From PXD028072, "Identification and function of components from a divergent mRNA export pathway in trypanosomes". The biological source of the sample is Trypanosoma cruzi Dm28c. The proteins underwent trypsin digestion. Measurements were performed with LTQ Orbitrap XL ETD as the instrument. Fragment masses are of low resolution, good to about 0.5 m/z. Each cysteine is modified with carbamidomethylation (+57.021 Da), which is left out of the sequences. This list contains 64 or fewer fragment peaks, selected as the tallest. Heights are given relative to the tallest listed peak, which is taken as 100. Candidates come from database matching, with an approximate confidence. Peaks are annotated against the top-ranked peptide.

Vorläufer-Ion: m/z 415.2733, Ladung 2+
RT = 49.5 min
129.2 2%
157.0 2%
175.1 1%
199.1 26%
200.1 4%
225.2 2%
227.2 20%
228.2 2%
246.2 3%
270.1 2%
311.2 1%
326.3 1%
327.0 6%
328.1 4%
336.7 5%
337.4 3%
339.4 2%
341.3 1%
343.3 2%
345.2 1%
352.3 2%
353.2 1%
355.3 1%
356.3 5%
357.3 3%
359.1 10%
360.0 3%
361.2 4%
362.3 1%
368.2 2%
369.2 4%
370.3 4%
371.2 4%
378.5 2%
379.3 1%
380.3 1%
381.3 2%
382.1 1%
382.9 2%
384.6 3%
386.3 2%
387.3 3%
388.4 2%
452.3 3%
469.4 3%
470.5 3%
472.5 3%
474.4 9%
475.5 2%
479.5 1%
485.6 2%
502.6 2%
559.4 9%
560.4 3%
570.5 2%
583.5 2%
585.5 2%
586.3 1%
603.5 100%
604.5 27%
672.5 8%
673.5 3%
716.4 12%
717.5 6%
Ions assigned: y(3) +TIK (361.2); y(4) +I (474.4); y(5) +E (603.5); y(6) +L (716.4); y(6)(2+) (359.1); b(2) +LL (227.2); b(3) +E (356.3); b(4) +I (469.4); b(5) +T (570.5); a(2) (199.1); y(4) iso1 (475.5); y(5) iso1 (604.5); y(6) iso1 (717.5)
Best candidate: LLEITIK 0.99
Formula: C39H72N8O11 | Monoisotopic mass: 828.5321 Da | Intensity explained: 63% | Backbone bonds with an ion: 5 of 6 | From protein: Heat shock protein (TCDM_05266, V5DFF3) | Order not fixed by the main ion series: I6-K7